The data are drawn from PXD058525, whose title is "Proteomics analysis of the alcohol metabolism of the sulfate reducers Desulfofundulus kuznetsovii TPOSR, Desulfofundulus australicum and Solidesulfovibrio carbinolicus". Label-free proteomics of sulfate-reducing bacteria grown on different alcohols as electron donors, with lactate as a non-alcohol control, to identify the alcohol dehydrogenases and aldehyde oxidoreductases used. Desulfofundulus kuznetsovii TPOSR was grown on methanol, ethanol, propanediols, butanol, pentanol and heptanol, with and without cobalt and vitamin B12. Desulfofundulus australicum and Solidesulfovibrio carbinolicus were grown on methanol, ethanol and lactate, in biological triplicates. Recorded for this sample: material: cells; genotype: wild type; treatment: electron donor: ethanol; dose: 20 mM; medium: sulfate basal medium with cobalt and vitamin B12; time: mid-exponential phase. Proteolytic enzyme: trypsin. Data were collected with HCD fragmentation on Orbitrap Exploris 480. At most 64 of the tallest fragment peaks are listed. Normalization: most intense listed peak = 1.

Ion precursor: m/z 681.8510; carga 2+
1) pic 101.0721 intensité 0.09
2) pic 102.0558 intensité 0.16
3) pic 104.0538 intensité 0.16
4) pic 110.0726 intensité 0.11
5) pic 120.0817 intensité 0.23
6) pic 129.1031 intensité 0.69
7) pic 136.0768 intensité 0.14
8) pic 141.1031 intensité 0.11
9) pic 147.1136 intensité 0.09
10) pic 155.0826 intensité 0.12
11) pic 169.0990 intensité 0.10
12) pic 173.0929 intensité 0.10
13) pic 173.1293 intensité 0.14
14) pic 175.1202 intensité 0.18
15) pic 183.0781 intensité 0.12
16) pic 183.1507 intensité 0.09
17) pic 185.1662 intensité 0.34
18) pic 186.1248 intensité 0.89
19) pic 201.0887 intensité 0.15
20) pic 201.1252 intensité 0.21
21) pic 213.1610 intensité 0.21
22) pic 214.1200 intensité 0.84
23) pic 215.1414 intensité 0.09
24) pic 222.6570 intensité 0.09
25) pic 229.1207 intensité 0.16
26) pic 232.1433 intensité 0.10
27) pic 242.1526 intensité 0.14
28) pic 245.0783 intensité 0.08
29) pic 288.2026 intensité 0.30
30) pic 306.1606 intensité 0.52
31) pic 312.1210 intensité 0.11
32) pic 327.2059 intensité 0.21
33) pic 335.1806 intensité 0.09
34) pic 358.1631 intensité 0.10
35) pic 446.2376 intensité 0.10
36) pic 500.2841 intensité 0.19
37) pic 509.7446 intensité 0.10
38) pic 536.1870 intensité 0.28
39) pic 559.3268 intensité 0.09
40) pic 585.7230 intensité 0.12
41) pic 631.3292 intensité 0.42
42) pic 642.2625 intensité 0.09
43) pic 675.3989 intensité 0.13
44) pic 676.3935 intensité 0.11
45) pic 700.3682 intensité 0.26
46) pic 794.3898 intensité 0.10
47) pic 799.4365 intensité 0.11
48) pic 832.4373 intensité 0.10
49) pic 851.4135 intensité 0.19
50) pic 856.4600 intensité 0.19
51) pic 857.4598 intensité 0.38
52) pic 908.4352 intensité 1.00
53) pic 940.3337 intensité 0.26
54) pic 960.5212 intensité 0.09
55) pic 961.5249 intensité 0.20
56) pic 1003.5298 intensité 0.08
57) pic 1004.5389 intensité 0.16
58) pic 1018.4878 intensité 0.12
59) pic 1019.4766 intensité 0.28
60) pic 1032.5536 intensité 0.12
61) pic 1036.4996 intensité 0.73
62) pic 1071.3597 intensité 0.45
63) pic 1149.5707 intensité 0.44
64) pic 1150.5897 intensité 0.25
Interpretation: NVIQGGYPLDMR
Match confidence: high, 99%
Modifications: none
Calculated monoisotopic mass: 1361.6762 Da
Mass error: +8.3 ppm
Cleavages seen: 8 of 11
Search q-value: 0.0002
Order not fixed by the main ion series: N1-V2, P8-D10
Fragment assignments:
101.0721 immonium Q
104.0538 immonium M
136.0768 immonium Y
175.1202 y1
185.1662 int. VI-CO
186.1248 a2
201.1252 int. LD-CO
213.1610 int. VI
214.1200 b2
229.1207 int. LD
242.1526 int. IQ
306.1606 y2
327.2059 b3
509.7446 y9-H2O++
631.3292 y5
794.3898 y6
851.4135 y7
908.4352 y8
1018.4878 y9-H2O
1019.4766 y9-NH3
1036.4996 y9
1149.5707 y10